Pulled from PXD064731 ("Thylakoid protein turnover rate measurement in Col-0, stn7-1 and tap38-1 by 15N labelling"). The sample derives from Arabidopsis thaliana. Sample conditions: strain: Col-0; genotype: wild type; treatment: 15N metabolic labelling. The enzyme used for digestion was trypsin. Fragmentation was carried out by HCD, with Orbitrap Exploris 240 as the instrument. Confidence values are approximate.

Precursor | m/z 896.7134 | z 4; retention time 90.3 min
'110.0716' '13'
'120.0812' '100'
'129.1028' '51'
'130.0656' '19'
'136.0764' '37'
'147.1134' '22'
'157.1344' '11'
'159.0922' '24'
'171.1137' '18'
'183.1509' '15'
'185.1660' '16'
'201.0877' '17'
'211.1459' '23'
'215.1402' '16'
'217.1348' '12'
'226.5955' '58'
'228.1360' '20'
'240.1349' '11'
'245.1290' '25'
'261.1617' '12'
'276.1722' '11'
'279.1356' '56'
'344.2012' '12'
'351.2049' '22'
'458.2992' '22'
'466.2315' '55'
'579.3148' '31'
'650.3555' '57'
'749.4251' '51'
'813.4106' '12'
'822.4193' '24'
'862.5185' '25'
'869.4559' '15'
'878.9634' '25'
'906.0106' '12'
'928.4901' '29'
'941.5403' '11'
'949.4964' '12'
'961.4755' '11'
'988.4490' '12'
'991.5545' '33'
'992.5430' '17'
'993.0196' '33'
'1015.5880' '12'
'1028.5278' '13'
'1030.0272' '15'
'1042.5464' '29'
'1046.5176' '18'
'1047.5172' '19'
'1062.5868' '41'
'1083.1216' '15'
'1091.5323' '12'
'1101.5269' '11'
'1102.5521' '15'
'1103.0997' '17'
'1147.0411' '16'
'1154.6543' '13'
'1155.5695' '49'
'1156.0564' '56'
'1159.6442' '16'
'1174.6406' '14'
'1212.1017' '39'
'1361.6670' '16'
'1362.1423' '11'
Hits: unidentified
Neutral mass: 3582.824 Da